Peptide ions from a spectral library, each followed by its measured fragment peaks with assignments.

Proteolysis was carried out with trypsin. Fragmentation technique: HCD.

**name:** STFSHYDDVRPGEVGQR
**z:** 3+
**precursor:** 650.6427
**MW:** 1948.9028
110.071=16 [imm H]
112.087=2 [imm R-NH3]
116.071=8
120.081=32 [imm F]
143.082=7
158.093=1 [y1-NH3]
161.093=9 [a2]
171.077=3 [b2-H2O]
175.119=8 [y1]
189.087=10 [b2]
197.104=3 [int SH-CO]
207.113=1 [int FS-CO]
221.129=3
225.099=8 [int SH]
227.273=3
235.109=2 [int FS]
239.150=5
256.178=3 [int VR]
273.137=2 [int HY-CO]
301.130=2 [int HY]
318.145=7 [b3-H2O]
326.146=1
354.157=1 [int FSH-H2O]
371.696=4 [y7++]
372.167=2 [int FSH]
416.157=1 [int HYD]
441.234=2 [y8-NH3++]
449.747=2 [y8++]
459.268=6 [y4]
499.281=100 [y9++]
509.915=13
514.241=2
531.185=6 [int HYDD]
532.252=4 [a5]
532.923=1
538.926=9 [y14+++]
542.237=3 [b5-H2O]
556.795=12 [y10++]
560.247=3 [b5]
587.948=7 [y15+++]
614.308=14 [y11++]
615.629=2
618.217=4
621.633=3 [y16+++]
638.634=2
638.970=3
644.638=2 [p-H2O+++]
695.315=1 [a6]
695.840=38 [y12++]
723.311=1 [b6]
725.359=1 [y7-NH3]
742.385=19 [y7]
755.859=2 [y13-NH3++]
764.369=23 [y13++]
765.285=4
798.880=3 [y14-H2O++]
807.885=30 [y14++]
838.337=2 [b7]
872.915=2 [y15-NH3++]
881.419=18 [y15++]
932.434=1
935.351=2 [b8-H2O]
953.365=11 [b8]
997.557=3 [y9]
P(correct): 99%

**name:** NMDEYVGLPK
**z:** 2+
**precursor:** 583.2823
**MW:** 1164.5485
101.071=7
102.055=9 [imm E]
104.053=26 [imm M]
110.071=46
115.087=5
120.081=13
125.071=6
129.102=31 [y1-H2O]
130.086=11 [y1-NH3]
136.076=36 [imm Y]
142.123=5
143.118=5
147.113=27 [y1]
153.066=19
157.134=10
159.059=5
159.077=6
159.092=5
169.097=5
169.134=5
170.093=77
171.076=5
175.119=24
185.129=5
185.165=10
187.144=29
197.129=16
201.070=9
215.139=21
218.096=44 [a2]
219.080=6
226.155=16 [y2-H2O]
227.279=21
229.065=15 [b2-NH3]
235.144=6
244.166=100 [y2]
245.077=11
246.091=11 [b2]
247.075=8
285.054=6
310.212=10
320.162=7 [int YVG]
327.065=9
357.250=6 [y3]
361.119=6 [b3]
408.141=14 [int DEY]
414.271=26 [y4]
513.341=17 [y5]
564.230=11
665.309=9
676.401=10 [y6]
705.257=5
707.349=5
765.356=11
766.357=21
787.443=6 [y7-H2O]
805.445=11 [y7]
836.390=11
837.391=25
920.472=37 [y8]
949.480=5
950.476=31
1051.525=12
1061.501=16
P(correct): 99%